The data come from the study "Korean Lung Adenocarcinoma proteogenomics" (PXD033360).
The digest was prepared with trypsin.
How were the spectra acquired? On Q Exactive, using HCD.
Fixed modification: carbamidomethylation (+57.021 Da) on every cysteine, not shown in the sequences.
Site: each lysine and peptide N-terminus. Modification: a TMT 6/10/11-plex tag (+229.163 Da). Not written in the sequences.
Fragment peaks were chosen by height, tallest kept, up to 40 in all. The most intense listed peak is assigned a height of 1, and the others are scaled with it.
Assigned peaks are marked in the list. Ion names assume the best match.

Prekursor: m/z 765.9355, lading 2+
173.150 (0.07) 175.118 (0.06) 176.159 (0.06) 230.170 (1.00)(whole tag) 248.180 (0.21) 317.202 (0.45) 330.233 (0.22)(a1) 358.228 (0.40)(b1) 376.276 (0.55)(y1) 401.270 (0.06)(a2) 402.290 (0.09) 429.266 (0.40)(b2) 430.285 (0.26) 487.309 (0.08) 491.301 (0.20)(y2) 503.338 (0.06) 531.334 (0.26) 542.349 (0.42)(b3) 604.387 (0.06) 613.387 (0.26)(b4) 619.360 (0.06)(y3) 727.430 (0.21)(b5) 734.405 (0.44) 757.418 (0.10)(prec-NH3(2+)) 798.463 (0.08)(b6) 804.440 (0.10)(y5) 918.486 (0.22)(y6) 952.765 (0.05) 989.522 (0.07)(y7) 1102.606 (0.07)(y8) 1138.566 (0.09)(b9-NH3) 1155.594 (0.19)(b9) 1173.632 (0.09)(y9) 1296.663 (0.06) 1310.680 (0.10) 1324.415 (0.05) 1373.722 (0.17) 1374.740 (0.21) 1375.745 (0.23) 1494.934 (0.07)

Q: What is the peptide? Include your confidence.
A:
  QALANANQDK - high, 99%

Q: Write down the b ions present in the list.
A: b1, b2, b3, b4, b5, b6 and b9.

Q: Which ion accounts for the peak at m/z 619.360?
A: The peak at m/z 619.360 is assigned to y3, which represents the last 3 residues (QDK), charge 1+.